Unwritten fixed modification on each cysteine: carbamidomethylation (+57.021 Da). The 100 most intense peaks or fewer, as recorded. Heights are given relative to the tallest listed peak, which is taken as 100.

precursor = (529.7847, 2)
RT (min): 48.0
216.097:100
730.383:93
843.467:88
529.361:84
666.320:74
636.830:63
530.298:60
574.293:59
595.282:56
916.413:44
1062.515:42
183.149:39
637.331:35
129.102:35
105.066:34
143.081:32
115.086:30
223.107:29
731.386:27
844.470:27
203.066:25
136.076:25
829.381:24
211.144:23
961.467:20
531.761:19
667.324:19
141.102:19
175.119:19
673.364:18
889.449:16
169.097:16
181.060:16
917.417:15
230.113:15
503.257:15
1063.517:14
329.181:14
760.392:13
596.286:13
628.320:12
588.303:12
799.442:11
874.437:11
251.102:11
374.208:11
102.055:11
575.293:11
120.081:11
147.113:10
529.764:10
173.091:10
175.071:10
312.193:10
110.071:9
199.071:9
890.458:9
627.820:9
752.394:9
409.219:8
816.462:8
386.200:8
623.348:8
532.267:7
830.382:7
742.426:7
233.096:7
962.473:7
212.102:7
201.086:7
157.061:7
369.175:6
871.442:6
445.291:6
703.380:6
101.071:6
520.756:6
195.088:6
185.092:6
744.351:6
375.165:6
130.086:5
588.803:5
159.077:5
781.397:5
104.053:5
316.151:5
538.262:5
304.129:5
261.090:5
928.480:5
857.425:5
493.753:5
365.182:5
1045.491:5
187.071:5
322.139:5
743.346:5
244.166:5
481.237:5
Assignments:
- imm. Q, 101.071
- imm. E, 102.055
- y1, 175.119
- b2-NH3, 199.071
- b2, 216.097
- b3, 329.181
- b4-NH3, 369.175
- b4, 386.200
- y5, 503.257
- y6, 574.293
- y6 13C, 575.293
- y7, 673.364
- y8, 730.383
- y8 13C, 731.386
- y9, 843.467
- y9 13C, 844.470
Assignment: SQLGVAEAAGR
Match confidence: secure
Alternatives: none
Mods: none; Chemical formula: C43H75N15O16; Precursor error: +3.0 ppm; Backbone bonds with an ion: 6 of 10; Residues the ladder does not order: S1-Q2, E7-G10
Likely also present: AASYAGESFR (2+, m/z 529.75): b2 143.081, b3 230.113, y3 409.219, y4 538.262, y5 595.282, y6 666.320, y7 829.381, y8 916.413

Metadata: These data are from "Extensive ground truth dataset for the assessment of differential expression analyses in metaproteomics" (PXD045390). Protease: trypsin. Run on Orbitrap Exploris 480, fragmented with HCD.